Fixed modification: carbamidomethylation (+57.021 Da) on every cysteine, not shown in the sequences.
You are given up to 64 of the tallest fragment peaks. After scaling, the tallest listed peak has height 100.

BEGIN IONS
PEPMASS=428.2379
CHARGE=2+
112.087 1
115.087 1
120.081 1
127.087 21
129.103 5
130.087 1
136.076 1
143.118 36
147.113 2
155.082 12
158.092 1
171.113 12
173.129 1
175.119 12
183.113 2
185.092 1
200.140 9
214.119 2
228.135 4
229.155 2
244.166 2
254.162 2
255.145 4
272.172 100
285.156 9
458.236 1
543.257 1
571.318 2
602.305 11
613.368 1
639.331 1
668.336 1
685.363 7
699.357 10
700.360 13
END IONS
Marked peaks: {"y2": 272.172, "a2": 143.118, "y1": 175.119, "b2": 171.113, "b3": 285.156, "internal-NL-28": 200.140, "y6": 685.363, "y2-17": 255.145, "internal-NL": 228.135, "y2-18": 254.162, "y5": 571.318, "internal-VN": 214.119, "y4": 458.236, "y1-17": 158.092, "imm. R-17": 112.087, "y6-17": 668.336}
Candidate: AVNLADPR
Posterior probability: 0.99
PTMs: none; Elemental formula: C36H62N12O12; Explained intensity: 70%; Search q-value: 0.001

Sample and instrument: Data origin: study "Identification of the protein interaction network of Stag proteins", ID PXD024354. Taxon: Homo sapiens. Conditions of this sample: strain: HCT116 RAD21-mAID-mClover OsTIR1; material: chromatin-bound protein immunoprecipitate. Proteins were digested with trypsin. Measured on Q Exactive. The software merged each recognised isotope cluster into one peak at charge 1.